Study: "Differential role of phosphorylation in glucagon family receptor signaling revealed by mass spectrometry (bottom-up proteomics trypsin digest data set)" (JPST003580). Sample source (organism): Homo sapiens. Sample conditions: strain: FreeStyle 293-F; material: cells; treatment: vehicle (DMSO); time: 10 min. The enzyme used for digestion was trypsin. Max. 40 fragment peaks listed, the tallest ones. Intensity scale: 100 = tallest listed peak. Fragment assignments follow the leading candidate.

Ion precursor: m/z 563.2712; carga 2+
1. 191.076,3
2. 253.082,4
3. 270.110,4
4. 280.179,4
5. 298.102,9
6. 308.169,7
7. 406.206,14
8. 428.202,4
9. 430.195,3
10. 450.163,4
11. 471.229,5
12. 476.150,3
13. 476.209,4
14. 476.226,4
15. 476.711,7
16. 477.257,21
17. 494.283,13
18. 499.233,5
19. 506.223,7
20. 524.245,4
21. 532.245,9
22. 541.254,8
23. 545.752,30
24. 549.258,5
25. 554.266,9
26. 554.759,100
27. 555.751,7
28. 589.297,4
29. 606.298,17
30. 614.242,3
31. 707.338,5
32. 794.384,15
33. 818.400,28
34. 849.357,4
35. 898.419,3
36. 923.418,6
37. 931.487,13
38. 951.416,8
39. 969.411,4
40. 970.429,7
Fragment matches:
m/z 494.28: y_3 +YRR
m/z 406.21: y_6^2+ +STE
m/z 951.42: b_7
m/z 476.21: b_7^2+
m/z 477.26: y_3-17
m/z 606.30: y_4-17
m/z 707.34: y_5-17
m/z 794.38: y_6-17
m/z 923.42: y_7-17
m/z 298.10: b_2-17
m/z 614.24: b_5-18
m/z 554.27: precursor-18^2+
m/z 554.76: precursor-17^2+
Assignment: (+57.02)-QESTEYRR (very low, 35%) / another sequence or form (moderate, 65%)